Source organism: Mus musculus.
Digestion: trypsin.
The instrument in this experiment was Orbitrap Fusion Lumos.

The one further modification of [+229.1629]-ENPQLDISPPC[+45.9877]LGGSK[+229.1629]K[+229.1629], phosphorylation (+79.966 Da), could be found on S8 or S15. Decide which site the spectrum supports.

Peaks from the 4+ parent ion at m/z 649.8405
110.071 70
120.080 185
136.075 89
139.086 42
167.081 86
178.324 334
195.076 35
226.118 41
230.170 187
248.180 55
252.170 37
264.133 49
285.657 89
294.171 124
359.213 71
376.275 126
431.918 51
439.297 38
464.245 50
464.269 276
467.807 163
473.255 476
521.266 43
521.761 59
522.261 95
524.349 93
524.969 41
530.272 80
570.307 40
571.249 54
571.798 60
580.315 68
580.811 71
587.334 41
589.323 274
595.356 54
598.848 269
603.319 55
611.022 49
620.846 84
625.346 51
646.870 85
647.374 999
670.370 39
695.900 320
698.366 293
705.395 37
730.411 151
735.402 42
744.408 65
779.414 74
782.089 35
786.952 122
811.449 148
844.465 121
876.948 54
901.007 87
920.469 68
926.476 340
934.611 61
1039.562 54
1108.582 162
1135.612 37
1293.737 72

Site = S8; peptide = [+229.1629]-ENPQLDIS[+79.9663]PPC[+45.9877]LGGSK[+229.1629]K[+229.1629]. Supporting ion data: y9+++ at 464.269, y8++ at 647.374 and y9++ at 695.900. Fit: S8, not S15.

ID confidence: 0.99
Fragment annotation: y8++ at 647.37; b2 at 473.26; b6 at 926.48; y9++ at 695.90; b4 at 698.37; y9+++ at 464.27; y7++ at 598.85; whole tag at 230.17; y5++ at 467.81; b8-H3PO4 at 1108.58; y10-H3PO4++ at 730.41; b5 at 811.45; y1 at 376.28; y11-H3PO4++ at 786.95; y12-H3PO4++ at 844.47; y6++ at 524.35; y13-H3PO4++ at 901.01; y8 at 1293.74; b1 at 359.21; y5 at 934.61; b7 at 1039.56; parent-H3PO4++++ at 625.35; y8+++ at 431.92; internal-PQ at 226.12; b3 at 570.31; a4 at 670.37; y4++ at 439.30